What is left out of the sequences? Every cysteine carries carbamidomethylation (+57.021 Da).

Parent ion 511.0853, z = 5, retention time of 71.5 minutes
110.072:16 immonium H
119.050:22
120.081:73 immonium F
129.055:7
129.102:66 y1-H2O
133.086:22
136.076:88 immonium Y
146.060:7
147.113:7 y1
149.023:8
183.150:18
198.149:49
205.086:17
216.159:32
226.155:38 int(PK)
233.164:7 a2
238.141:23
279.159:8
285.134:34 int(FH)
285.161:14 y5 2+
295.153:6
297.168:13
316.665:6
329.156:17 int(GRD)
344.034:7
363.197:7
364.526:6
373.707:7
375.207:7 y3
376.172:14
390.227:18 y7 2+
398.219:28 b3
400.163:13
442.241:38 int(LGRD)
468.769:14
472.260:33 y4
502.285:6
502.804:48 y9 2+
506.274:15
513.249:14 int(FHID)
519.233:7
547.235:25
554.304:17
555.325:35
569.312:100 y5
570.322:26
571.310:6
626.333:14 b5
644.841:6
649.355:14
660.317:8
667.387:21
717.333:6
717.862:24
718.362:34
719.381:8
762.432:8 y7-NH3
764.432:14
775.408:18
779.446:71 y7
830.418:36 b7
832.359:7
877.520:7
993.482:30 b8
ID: LFHIDFGYILGRDPKPLPPPMK - 0.99
Mods: none | Theoretical neutral mass: 2550.3821 Da | Cleavages seen: 10 of 21 | Organism: Homo sapiens | Order not shown by the fragments: L1-H3, I4-D5, F6-G7, I9-D13, P14-K15, P16-L17, P20-M21

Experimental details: Sample origin: Homo sapiens. Conditions of this sample: strain: Jurkat; extract: K-GG peptide immunoprecipitation; method: SILAC triple labelling (light/medium/heavy), basic reversed-phase fractionation; fraction: basic reversed-phase fraction 7. Enzymatic digestion was performed using trypsin. Fragmentation was carried out by HCD.